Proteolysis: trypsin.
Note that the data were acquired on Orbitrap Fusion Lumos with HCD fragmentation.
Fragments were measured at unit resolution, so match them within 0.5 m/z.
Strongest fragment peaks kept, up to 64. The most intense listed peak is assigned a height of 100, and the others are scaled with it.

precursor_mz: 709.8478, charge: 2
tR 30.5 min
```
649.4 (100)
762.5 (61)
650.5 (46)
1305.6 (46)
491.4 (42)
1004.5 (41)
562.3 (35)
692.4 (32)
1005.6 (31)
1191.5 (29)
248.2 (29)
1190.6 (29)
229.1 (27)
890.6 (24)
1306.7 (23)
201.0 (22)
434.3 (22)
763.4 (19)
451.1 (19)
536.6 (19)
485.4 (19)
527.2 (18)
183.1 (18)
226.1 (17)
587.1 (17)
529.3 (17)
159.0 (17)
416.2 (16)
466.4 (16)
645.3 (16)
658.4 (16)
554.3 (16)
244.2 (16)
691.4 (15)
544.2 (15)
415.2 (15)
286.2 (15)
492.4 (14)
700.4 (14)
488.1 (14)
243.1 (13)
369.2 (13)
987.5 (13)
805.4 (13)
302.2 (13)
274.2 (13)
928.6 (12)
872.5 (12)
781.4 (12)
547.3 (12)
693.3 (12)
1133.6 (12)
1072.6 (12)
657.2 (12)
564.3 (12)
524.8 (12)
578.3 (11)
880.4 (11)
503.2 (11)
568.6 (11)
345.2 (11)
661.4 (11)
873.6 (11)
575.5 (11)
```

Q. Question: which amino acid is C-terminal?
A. Residue: lysine (K).

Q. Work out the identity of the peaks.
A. 159.0 Imm-W | 201.0 a2 | 229.1 b2 | 248.2 y2 | 286.2 b3 | 415.2 b4 | 434.3 y3 | 491.4 y4 | 492.4 y4 M+1 | 529.3 b5 | 562.3 y5 | 649.4 y6 | 650.5 y6 M+1 | 657.2 b6 | 762.5 y7 | 763.4 y7 M+1 | 872.5 y8-H2O | 890.6 y8 | 928.6 b9 | 987.5 y9-NH3 | 1004.5 y9 | 1005.6 y9 M+1 | 1133.6 y10 | 1190.6 y11 | 1305.6 y12 | 1306.7 y12 M+1

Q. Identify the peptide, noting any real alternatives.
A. IDGENQLSAGWTK
Estimated confidence: 0.99